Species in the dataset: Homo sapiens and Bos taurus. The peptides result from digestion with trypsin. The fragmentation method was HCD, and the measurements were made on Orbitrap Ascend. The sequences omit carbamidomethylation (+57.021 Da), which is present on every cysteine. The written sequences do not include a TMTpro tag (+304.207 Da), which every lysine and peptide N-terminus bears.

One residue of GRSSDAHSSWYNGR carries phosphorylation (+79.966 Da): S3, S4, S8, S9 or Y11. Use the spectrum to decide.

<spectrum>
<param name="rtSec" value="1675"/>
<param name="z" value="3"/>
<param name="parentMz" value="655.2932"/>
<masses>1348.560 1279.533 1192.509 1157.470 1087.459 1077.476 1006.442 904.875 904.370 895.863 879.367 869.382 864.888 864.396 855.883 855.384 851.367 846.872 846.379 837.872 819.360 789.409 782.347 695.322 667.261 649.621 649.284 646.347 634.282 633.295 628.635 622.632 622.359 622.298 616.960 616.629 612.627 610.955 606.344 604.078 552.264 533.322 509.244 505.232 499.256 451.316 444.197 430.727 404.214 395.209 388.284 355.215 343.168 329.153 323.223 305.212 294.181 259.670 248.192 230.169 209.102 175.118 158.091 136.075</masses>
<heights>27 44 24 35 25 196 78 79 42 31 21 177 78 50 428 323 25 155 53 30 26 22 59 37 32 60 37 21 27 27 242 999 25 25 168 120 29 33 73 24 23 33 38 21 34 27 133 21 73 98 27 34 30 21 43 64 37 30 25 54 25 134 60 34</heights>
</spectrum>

S3, not S4, is consistent with b3²⁺ at 343.168 and y11 at 1279.533. Take b5²⁺ at 444.197, y7 at 869.382 and y9 at 1077.476: this evidence fits S3 and not S8. The ions b5²⁺ at 444.197, y7 at 869.382 and y9 at 1077.476 fit S3 and not S9. The modification sits at S3, so the peptide is GRS(ph)SDAHSSWYNGR.

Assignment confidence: 0.98
Fragment ions: 136.075 = immonium Y, 158.091 = y1-NH3, 175.118 = y1, 209.102 = internal AH, 259.670 = b2²⁺, 294.181 = b3-H3PO4²⁺, 305.212 = tag ion, 329.153 = y3-NH3, 343.168 = b3²⁺, 395.209 = b5-H3PO4²⁺, 430.727 = b6-H3PO4²⁺, 444.197 = b5²⁺, 499.256 = b7-H3PO4²⁺, 509.244 = y4, 622.632 = prec-H3PO4³⁺, 649.284 = prec-H2O³⁺, 649.621 = prec-NH3³⁺, 695.322 = y5, 782.347 = y6, 789.409 = b5-H3PO4, 851.367 = y7-H2O, 869.382 = y7, 1006.442 = y8, 1077.476 = y9, 1192.509 = y10, 1279.533 = y11, 1348.560 = y12-H3PO4